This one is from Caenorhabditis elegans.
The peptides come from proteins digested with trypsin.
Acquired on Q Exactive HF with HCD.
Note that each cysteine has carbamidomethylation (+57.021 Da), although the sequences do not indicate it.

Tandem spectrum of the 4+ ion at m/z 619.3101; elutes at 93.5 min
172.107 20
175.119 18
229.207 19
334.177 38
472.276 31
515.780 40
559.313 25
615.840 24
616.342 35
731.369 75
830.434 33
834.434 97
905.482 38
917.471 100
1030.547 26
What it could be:
* QAELDKANQDMSLLSVDDTKPR, 0.90
Elemental formula: C102H172N30O39S; Monoisotopic mass: 2473.2119 Da; Error: -0.2 ppm; Protein: glutamate synthase (NADH) (CELE_W07E11.1, K8F7V7); Position in protein: 1550-1571; Protein's organism: Caenorhabditis elegans; Measured neutral mass: 2473.211 Da
Fragment ions:
172.107	a2
175.119	y1
334.177	b6-H2O^2
515.780	y9^2
615.840	y11^2
616.342	y5
731.369	y6
830.434	y7
917.471	y8
1030.547	y9